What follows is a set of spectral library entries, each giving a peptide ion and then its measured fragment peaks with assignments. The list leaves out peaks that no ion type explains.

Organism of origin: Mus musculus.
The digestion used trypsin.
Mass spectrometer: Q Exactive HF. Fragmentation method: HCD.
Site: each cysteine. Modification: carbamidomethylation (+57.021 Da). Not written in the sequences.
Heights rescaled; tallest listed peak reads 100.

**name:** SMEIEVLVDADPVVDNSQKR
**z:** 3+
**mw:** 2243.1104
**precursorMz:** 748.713
m/z (Th);Rel. Int.;ion
169.134;16;internal-PV-CO
175.119;13;y(1)
185.165;27;internal-VL-CO
187.072;6;internal-DA
187.108;4;internal-VD-CO
191.085;63;a(2)
197.129;25;internal-PV
201.124;13;internal-EV-CO
211.108;3;internal-EV-H2O
213.160;23;internal-VL
215.103;11;internal-VD
215.139;17;internal-EI-CO
219.080;46;b(2)
225.124;7;internal-EI-H2O
229.119;19;internal-EV
243.134;25;internal-EI
261.091;9;internal-ME
286.140;6;internal-VDA
296.197;5;internal-PVV
302.099;9;internal-DAD
303.214;3;y(2)
312.156;5;internal-DPV
324.192;8;internal-IEV-H2O
328.187;13;internal-LVD
330.112;6;b(3)-H2O
342.203;23;internal-IEV
348.123;44;b(3)
354.166;7;internal-EIE-H2O
372.177;8;internal-EIE
399.224;4;internal-LVDA
401.167;10;internal-VDAD
411.224;6;internal-DPVV
423.726;4;y(7)++
433.212;3;a(4)
443.196;3;b(4)-H2O
461.207;6;b(4)
471.246;4;internal-EIEV
518.305;5;y(4)
521.786;33;y(9)++
572.240;4;b(5)-H2O
579.302;3;y(10)++
590.250;4;b(5)
614.818;4;y(11)++
615.321;6;y(5)-NH3
632.349;33;y(5)
672.334;4;y(12)++
721.867;4;y(13)++
730.348;3;y(6)-NH3
846.445;33;y(7)
945.514;9;y(8)
1025.542;7;y(9)-NH3
1042.566;100;y(9)
1157.593;13;y(10)
1228.631;9;y(11)
1343.657;14;y(12)
1442.726;5;y(13)
ID confidence: confident

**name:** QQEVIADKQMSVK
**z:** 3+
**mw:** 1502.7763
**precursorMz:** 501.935
m/z (Th);Rel. Int.;ion
129.103;100;y(1)-H2O
130.087;51;y(1)-NH3
147.113;56;y(1)
239.114;18;b(2)-H2O
240.098;37;b(2)-NH3
333.213;9;y(3)
368.157;13;b(3)-H2O
369.141;17;b(3)-NH3
453.740;8;y(8)++
464.254;15;y(4)
467.226;32;b(4)-H2O
574.302;8;y(5)-H2O
575.285;13;y(5)-NH3
580.309;14;b(5)-H2O
592.313;16;y(5)
720.407;11;y(6)
766.371;8;b(7)-H2O
835.437;14;y(7)
889.446;12;y(8)-NH3
906.473;25;y(8)
ID confidence: confident

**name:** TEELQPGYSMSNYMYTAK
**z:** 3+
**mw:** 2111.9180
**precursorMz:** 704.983
m/z (Th);Rel. Int.;ion
129.103;68;y(1)-H2O
130.087;14;y(1)-NH3
136.076;100;Imm-Y
147.113;29;y(1)
155.082;19;internal-PG
200.139;12;y(2)-H2O
201.123;9;y(2)-NH3
203.103;42;a(2)
213.087;18;b(2)-H2O
218.150;16;y(2)
226.119;13;internal-QP
231.098;51;b(2)
242.150;12;internal-LQ
243.134;10;internal-EL
265.119;8;internal-YT
295.111;7;internal-YM
318.144;9;internal-PGY
319.198;27;y(3)
342.130;14;b(3)-H2O
360.140;29;b(3)
365.146;14;internal-SNY
405.177;12;internal-PGYS
473.225;18;b(4)
482.262;15;y(4)
601.282;14;b(5)
613.302;15;y(5)
755.361;12;b(7)
890.408;12;y(7)
977.440;23;y(8)
1195.514;9;y(10)
ID confidence: confident

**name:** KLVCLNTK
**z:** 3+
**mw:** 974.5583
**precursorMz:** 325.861
m/z (Th);Rel. Int.;ion
129.102;100;y(1)-H2O
130.087;37;y(1)-NH3
133.043;27;Imm-C(cam)
147.113;41;y(1)
224.176;8;b(2)-H2O
225.160;7;b(2)-NH3
230.150;7;y(2)-H2O
242.186;12;b(2)
248.161;27;y(2)
313.260;5;a(3)
323.244;17;b(3)-H2O
341.255;17;b(3)
344.193;5;y(3)-H2O
345.177;17;y(3)-NH3
362.204;20;y(3)
475.288;6;y(4)
484.258;7;b(4)-NH3
501.285;10;b(4)
ID confidence: confident

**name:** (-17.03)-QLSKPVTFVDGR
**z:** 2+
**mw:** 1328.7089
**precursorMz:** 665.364
m/z (Th);Rel. Int.;ion
120.081;8;Imm-F
158.093;4;y(1)-NH3
175.119;7;y(1)
197.129;7;a(2)
198.124;12;internal-SK-H2O
201.123;2;internal-LS
215.114;3;y(2)-NH3
216.135;38;internal-SK
221.129;2;internal-TF-CO
225.124;2;b(2)
232.141;54;y(2)
249.124;2;internal-TF
298.176;6;internal-PVT
330.141;2;y(3)-NH3
347.167;4;y(3)
422.240;4;b(4)-H2O
445.246;4;internal-PVTF
446.237;2;y(4)
519.293;3;b(5)-H2O
593.305;9;y(5)
659.342;2;internal-PVTFVD
694.353;20;y(6)
793.421;8;y(7)
872.463;3;y(8)-H2O
873.450;3;y(8)-NH3
890.474;100;y(8)
ID confidence: confident